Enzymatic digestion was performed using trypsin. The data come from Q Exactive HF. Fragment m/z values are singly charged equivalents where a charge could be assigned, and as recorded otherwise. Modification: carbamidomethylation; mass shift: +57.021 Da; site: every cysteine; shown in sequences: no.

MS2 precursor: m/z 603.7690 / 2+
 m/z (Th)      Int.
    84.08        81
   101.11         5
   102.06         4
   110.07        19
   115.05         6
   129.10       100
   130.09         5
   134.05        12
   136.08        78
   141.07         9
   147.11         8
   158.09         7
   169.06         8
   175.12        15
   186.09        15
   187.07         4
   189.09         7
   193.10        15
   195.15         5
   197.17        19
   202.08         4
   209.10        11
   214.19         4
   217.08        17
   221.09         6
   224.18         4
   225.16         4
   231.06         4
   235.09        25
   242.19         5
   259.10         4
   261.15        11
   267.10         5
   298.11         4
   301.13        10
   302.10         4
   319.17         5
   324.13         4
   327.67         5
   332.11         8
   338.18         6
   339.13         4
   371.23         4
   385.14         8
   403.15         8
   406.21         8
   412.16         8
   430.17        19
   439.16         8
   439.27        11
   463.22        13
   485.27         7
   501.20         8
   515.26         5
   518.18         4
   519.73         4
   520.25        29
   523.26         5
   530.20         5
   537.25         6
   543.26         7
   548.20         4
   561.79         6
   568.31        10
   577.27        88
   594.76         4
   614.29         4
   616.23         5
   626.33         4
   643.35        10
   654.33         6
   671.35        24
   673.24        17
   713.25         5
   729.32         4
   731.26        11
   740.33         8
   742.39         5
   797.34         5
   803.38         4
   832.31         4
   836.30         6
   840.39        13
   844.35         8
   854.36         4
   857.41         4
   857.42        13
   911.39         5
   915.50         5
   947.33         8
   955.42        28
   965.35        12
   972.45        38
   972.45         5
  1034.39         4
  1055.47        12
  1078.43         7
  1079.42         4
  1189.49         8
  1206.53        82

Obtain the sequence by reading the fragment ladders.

Neutral mass 1205.523 Da (precursor m/z 603.7690, 2+).

From a start of water plus a proton (19.018), the y ions read from the C-terminal end:
y1 134.05: +115.03 = D
y2 235.09: +101.04 = T
y? 673.24: +438.15 = an unresolved gap
y? 836.30: +163.06 = Y
y? 965.35: +129.05 = E
y? 1078.43: +113.08 = L/I
From the final y ion to the full peptide (MH+): 128.10 = K

b series from the N-terminal end, starting value H+ (1.007):
b2 242.19: +241.18 = a gap (could be K + L/I, in either order)
b3 371.23: +129.04 = E
b5 671.35: +300.12 = a gap (could be H + Y, or N + W, in either order)
b6 742.39: +71.04 = A
b7 857.42: +115.03 = D
b8 972.45: +115.03 = D
Remaining mass between the last b ion and MH+ - H2O: 216.07 = a gap (could be D + T, or E + S, in either order)

Joining the ladders at b 671.35 and y 673.24: 137.05 = H

The match is the peptide KIEYHADDTD. Its calculated mass is 1205.520 Da. Caveat: nothing in these steps tells L from I.

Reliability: 99%
Peak assignments: precursor+ at 1206.53 | imm(K-NH3) at 84.08 | imm(Y) at 136.08 | b(8)+ at 972.45 | b(8)-NH3+ at 955.42 | y(2)+ at 235.09 | b(5)+ at 671.35 | imm(H) at 110.07 | internal EYH at 430.17 | y(2)-H2O+ at 217.08 | y(6)+ at 673.24 | b(7)-NH3+ at 840.39 | b(7)+ at 857.42 | y(1)+ at 134.05 | y(8)+ at 965.35 | b(9)-H2O+ at 1055.47 | a(5)+ at 643.35 | internal EYH-H2O at 412.16 | y(8)-H2O+ at 947.33 | internal ADDT at 403.15 | y(3)-H2O+ at 332.11 | internal HADD at 439.16 | internal IEYH at 543.26 | y(9)+ at 1078.43 | y(7)+ at 836.30 | b(9)++ at 537.25 | b(5)-NH3+ at 654.33 | b(5)-NH3++ at 327.67 | a(1)+ at 101.11 | b(6)+ at 742.39 | b(2)+ at 242.19 | internal ADD at 302.10 | internal HAD at 324.13 | b(2)-NH3+ at 225.16 | b(2)-H2O+ at 224.18 | precursor-H2O++ at 594.76 | imm(E) at 102.06 | b(3)+ at 371.23 | y(5)-H2O+ at 518.18 | a(2)+ at 214.19